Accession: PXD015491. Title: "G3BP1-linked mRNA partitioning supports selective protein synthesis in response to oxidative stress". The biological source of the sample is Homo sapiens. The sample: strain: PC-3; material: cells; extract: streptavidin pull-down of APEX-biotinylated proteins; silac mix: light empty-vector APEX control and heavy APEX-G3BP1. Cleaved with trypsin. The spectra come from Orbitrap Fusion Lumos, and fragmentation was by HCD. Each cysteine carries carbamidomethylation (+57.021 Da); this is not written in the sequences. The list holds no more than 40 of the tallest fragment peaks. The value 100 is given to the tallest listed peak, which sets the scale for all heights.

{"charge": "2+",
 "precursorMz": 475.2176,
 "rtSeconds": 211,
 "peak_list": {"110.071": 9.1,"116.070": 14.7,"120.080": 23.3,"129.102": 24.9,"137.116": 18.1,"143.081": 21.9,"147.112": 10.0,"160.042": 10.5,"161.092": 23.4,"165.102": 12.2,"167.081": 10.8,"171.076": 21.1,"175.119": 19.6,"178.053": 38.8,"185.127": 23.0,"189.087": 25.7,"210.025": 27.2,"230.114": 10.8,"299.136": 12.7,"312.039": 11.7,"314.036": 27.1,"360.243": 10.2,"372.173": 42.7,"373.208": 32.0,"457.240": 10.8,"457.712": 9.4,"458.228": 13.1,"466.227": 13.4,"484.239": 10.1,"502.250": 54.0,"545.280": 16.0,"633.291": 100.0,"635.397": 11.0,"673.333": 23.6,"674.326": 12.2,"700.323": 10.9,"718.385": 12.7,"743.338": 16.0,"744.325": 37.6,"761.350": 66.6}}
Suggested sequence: STQMESTR(+10) (confidence 0.99)
Modified residues: a heavy SILAC label on R8
Elemental formula: C29[13C]6H62N8[15N]4O16S
Mass error: -0.4 ppm
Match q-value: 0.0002
Protein match: LIM domain only protein 7 (LMO7, Q8WWI1)
Location: 884-891
Organism: Homo sapiens
Peaks accounted for: {"y1": 185.13, "y3": 373.21, "y4": 502.25, "y5": 633.29, "y6": 761.35, "b2": 189.09, "y4-18": 484.24, "y6-18": 743.34, "y6-17": 744.33, "y6-18^2": 372.17, "b2-18": 171.08, "b3-18": 299.14, "a2": 161.09, "int(TQ)": 230.11}